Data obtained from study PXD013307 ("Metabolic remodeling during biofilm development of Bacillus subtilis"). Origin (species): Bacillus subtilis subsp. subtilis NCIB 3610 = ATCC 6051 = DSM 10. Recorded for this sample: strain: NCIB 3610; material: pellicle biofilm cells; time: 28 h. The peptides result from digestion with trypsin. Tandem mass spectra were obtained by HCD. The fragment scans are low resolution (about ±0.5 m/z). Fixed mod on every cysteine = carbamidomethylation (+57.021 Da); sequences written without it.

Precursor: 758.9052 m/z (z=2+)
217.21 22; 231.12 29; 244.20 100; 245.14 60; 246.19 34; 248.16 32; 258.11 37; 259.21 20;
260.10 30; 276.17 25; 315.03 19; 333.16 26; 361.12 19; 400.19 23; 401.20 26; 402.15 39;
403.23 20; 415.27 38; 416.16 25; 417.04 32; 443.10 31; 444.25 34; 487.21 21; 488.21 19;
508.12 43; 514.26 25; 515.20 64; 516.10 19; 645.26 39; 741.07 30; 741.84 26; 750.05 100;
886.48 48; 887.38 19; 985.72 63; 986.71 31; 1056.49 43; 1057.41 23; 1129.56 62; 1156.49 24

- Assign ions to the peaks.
  508.12 = y4 | 645.26 = y5 +H | 886.48 = y7 +QL | 985.72 = y8 +V | 1056.49 = y9 +A | 276.17 = b2 +QF | 333.16 = b3 +G | 258.11 = b2-18 | 315.03 = b3-18 | 443.10 = b4-18 | 514.26 = b5-18 | 515.20 = b5-17 | 248.16 = a2 | 750.05 = p-18(2+) | 516.10 = b5-17 M+1 | 887.38 = y7 M+1 | 986.71 = y8 M+1 | 1057.41 = y9 M+1

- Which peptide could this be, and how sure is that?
  QFGQAVQLHYVRA [99%]

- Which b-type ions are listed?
  b2 and b3.

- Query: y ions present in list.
  y4, y5, y7, y8 and y9.

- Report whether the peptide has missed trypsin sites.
  Yes: after R12 (1 in all).

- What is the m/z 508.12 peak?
  m/z 508.12 is identified as y4, representing the last 4 residues (YVRA), charge 1+.